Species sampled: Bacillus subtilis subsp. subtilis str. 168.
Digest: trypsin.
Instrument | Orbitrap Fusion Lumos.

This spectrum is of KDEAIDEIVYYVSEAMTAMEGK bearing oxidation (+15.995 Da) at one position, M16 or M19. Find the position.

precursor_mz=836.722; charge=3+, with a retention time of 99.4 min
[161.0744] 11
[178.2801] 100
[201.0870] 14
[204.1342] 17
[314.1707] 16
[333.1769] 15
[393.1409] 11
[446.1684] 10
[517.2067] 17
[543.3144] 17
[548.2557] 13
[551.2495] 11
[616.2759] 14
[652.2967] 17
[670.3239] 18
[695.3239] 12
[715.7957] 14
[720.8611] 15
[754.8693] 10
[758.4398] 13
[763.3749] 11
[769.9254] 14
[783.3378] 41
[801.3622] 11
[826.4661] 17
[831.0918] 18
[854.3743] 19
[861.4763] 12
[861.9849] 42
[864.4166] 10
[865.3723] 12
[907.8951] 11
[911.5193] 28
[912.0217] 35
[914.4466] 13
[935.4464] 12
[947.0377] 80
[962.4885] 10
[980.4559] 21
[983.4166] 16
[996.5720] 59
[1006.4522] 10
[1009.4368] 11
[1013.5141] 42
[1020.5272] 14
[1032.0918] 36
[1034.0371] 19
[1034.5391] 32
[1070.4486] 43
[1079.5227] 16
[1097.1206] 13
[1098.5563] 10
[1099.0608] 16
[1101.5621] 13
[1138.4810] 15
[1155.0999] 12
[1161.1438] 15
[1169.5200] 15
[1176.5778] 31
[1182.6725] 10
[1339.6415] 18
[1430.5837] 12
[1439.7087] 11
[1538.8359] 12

The site is M19: KDEAIDEIVYYVSEAMTAM[+15.9949]EGK. M19, not M16, is consistent with y5 at 551.2495 and y6 at 652.2967.

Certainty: firm
Ion assignments: 204.1342 y2; 333.1769 y3; 551.2495 y5; 652.2967 y6; 783.3378 y7; 854.3743 y8; 983.4166 y9; 1070.4486 y10; 1169.5200 y11; 801.3622 b7; 914.4466 b8; 1013.5141 b9; 1176.5778 b10; 1339.6415 b11; 670.3239 b11++; 763.3749 b13++; 1006.4522 y10-CH4SO; 314.1707 int EAI